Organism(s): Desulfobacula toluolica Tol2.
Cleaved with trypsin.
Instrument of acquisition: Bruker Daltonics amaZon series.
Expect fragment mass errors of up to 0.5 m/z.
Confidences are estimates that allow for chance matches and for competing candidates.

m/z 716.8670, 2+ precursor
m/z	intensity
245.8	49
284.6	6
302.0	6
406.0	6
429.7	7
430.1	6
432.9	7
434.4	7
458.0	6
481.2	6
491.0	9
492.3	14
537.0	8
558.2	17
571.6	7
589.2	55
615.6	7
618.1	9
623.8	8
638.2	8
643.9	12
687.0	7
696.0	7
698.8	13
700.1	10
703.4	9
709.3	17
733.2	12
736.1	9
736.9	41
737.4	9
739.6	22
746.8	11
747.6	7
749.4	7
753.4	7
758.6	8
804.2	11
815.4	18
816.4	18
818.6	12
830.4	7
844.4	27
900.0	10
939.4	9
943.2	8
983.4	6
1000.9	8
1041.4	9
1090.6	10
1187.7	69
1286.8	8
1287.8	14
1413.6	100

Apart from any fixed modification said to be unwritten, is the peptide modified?
None to report.

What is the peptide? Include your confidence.
#1 MGEDGKLLPMDVK, 99%

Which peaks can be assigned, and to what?
492.3 -> y4; 589.2 -> y5; 815.4 -> y7; 558.2 -> y10++; 844.4 -> b8; 537.0 -> b10++; 1187.7 -> b11; 643.9 -> b12++; 703.4 -> a7

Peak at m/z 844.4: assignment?
The signal at m/z 844.4 corresponds to b8, namely the first 8 residues (MGEDGKLL), charge 1+.

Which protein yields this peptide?
Co-chaperonin GroES (groS, K0NEL5), residues 48 to 60.